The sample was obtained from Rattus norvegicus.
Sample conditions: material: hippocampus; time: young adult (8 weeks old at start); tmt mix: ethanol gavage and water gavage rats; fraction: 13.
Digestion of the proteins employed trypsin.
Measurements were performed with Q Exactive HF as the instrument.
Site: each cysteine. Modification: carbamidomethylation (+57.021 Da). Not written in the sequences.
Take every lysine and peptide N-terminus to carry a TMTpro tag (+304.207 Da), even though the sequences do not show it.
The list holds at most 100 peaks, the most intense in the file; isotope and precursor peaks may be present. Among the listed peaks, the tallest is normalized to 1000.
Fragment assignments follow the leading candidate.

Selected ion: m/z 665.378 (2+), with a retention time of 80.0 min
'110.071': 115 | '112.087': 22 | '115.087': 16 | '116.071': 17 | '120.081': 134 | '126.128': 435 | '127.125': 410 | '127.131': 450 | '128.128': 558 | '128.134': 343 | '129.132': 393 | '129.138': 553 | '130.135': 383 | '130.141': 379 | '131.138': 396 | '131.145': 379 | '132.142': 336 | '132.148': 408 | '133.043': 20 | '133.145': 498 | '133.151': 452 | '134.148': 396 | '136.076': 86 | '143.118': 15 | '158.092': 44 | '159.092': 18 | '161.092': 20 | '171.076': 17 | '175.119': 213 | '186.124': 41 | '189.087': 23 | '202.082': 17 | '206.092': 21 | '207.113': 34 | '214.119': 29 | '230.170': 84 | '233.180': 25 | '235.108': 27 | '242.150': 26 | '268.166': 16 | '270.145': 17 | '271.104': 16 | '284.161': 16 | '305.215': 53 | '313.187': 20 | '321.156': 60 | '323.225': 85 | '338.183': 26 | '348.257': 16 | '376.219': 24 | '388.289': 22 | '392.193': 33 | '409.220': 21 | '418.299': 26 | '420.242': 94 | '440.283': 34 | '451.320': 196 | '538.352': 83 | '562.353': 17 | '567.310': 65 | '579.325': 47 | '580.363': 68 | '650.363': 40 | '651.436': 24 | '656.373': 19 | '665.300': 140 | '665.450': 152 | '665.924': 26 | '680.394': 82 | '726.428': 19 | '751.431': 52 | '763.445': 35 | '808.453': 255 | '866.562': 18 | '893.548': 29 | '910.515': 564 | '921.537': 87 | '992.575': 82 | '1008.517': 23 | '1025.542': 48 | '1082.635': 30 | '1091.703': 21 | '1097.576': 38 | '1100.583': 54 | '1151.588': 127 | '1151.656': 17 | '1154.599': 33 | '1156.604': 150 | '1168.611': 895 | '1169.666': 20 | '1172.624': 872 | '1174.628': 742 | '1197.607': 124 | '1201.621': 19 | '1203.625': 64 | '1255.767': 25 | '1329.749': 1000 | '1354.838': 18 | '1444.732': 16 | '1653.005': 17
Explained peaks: 112.087 imm(R-NH3); 120.081 imm(F); 126.128 reporter ion; 127.125 reporter ion; 127.131 reporter ion; 128.128 reporter ion; 128.134 reporter ion; 129.132 reporter ion; 129.138 reporter ion; 130.135 reporter ion; 130.141 reporter ion; 131.138 reporter ion; 131.145 reporter ion; 132.142 reporter ion; 132.148 reporter ion; 133.145 reporter ion; 133.151 reporter ion; 134.148 reporter ion; 136.076 imm(Y); 158.092 y1-NH3; 175.119 y1; 242.150 internal-LAG; 305.215 whole tag; 313.187 internal-AGLA; 321.156 y2-NH3; 338.183 y2; 392.193 y3-NH3; 409.220 y3; 420.242 b1; 567.310 b2; 579.325 y5; 650.363 y6; 656.373 p-H2O^2; 680.394 b3; 751.431 b4; 763.445 y7; 808.453 b5; 893.548 a6; 910.515 y8; 921.537 b6; 992.575 b7; 1329.749 p
Candidate peptides:
#1 DFLAGLAYR (99%)
Modified residues: only the fixed ones; Formula: C56[13C]7H97N13[15N]2O16; Calculated mass: 1328.7413 Da; Bonds covered: 8 of 8